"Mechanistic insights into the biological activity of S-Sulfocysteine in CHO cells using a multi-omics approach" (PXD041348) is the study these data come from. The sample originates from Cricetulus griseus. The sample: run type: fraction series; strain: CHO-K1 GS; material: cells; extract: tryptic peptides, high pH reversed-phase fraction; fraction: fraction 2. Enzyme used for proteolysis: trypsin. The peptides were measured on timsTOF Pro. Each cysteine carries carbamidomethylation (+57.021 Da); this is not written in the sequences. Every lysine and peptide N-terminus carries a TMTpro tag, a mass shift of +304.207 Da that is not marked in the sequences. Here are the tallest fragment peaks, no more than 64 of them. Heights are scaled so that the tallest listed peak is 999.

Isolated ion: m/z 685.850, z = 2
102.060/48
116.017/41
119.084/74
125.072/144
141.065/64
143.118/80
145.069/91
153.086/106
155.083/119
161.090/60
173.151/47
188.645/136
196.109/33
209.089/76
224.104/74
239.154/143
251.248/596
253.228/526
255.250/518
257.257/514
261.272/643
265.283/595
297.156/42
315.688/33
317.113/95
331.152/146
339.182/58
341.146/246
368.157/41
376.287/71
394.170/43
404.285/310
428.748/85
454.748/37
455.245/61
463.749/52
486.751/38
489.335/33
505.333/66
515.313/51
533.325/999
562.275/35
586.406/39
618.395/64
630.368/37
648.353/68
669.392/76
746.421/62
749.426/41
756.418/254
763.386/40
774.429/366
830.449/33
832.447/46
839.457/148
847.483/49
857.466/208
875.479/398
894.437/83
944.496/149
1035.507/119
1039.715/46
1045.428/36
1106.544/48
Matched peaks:
b1	404.29
b2	533.33
b3	630.37
b5	774.43
b6	875.48
b7	1035.51
b8	1106.54
b2-H2O	515.31
b4-H2O	669.39
b5-H2O	756.42
b6-H2O	857.47
a1	376.29
a2	505.33
a6	847.48
Top candidate: VEPGSTCAVF - 0.99
PTMs: only the fixed ones; Formula: C54[13C]7H96N12[15N]2O19S; Calculated monoisotopic mass: 1369.6872 Da; Measured neutral mass: 1369.685 Da; Peptide ends: one end was not made by the enzyme; Order not fixed by the main ion series: G4-S5, V9-F10